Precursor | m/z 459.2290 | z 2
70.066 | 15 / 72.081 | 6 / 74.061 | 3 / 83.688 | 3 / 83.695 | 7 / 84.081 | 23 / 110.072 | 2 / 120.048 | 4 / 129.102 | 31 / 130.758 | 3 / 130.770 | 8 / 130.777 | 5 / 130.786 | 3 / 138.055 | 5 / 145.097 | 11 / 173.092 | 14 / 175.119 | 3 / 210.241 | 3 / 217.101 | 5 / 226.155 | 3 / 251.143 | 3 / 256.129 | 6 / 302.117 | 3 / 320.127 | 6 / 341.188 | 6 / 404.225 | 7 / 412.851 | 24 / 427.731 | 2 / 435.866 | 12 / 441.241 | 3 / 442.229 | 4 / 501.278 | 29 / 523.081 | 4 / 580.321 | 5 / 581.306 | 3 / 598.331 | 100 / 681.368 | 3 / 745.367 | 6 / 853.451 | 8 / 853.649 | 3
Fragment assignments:
- y1, 175.119
- y4, 404.225
- y5, 501.278
- y5++, 251.143
- y6, 598.331
- y7, 745.367
- b2, 173.092
- b3, 320.127
- y6-H2O, 580.321
- y6-NH3, 581.306
- y7-CH4SO, 681.368
- b3-CH4SO, 256.129
- b3-H2O, 302.117
- a1, 74.061
- a2, 145.097
- imm. P, 70.066
Proposed sequence: TAM(+15.99)PPGTAR
Certainty: 0.99
Other contenders: none found
Chemical formula: C37H64N12O13S | Monoisotopic mass: 916.4437 Da | Matched intensity: 55% | Organism: Homo sapiens | Measured neutral mass: 916.443 Da

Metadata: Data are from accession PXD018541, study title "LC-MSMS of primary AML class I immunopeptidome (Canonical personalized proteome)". The sample is from Homo sapiens. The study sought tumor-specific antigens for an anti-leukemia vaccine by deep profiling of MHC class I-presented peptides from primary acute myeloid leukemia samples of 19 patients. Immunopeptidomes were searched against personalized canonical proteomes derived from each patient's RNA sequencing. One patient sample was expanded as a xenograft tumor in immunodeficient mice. Recorded for this sample: material: leukemic blasts; clinical group: acute myeloid leukemia; extract: MHC class I peptides. Digestion: none; peptides measured without protease treatment. The instrument in this experiment was Q Exactive HF.